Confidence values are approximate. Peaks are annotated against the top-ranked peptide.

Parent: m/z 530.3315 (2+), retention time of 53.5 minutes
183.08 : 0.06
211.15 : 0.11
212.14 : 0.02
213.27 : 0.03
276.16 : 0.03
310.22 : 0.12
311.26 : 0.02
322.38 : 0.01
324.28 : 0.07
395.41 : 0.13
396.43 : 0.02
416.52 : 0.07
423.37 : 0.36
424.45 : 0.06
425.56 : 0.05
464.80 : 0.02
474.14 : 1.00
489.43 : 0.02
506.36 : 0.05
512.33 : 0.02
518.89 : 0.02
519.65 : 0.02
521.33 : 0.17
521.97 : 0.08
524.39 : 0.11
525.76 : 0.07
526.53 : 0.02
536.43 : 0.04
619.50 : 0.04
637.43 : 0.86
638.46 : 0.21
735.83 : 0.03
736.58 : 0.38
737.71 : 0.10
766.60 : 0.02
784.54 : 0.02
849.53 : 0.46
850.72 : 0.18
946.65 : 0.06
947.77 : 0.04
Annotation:
183.08: a_2
211.15: b_2
276.16: y_2
310.22: y_5-H2O²⁺
324.28: b_3
395.41: a_4
423.37: b_4 or y_3
474.14: y_8²⁺
506.36: b_5-H2O
521.33: parent-H2O²⁺
524.39: b_5
536.43: y_4
637.43: y_5
638.46: y_5 iso1
736.58: y_6
737.71: y_6 iso1
766.60: b_7-H2O
784.54: b_7
849.53: y_7
850.72: y_7 iso1
946.65: y_8
947.77: y_8 iso1
Proposed peptides:
1) LPLVTIFTR (99%)
Modified residues: none | Matched intensity: 88% | Backbone bonds with an ion: 6 of 8 | Neutral mass: 1058.648 Da

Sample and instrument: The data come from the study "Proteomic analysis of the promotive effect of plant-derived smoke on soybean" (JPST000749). The proteins underwent trypsin digestion. What were the spectra measured on? LTQ Orbitrap. Fragments were measured at unit resolution, so match them within 0.5 m/z.